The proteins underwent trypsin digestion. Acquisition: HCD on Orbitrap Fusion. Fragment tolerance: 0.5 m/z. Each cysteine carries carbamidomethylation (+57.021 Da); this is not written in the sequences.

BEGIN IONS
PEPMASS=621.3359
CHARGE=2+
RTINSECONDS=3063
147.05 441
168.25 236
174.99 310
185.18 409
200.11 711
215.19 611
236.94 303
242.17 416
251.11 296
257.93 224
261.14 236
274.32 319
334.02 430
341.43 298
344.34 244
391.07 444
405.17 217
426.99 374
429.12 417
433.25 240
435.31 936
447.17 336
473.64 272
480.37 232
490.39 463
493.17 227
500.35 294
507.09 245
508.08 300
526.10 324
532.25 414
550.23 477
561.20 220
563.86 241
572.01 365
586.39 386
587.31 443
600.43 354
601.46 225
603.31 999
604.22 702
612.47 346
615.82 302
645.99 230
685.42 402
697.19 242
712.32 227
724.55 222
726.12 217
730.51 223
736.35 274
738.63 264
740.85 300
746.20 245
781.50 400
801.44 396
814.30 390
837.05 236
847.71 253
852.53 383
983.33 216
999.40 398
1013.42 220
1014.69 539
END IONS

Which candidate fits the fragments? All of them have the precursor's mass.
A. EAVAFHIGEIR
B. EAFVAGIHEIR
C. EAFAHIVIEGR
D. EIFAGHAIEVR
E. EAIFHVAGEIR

Option: D; peptide: EIFAGHAIEVR.

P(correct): 0.99
Peak annotations: 174.99 y1+, 215.19 a2+, 274.32 y2+, 426.99 y8++, 433.25 a4+, 500.35 b5-H2O+ or y9++, 587.31 y5+, 612.47 prec-H2O++, 724.55 y6+, 781.50 y7+, 852.53 y8+, 999.40 y9+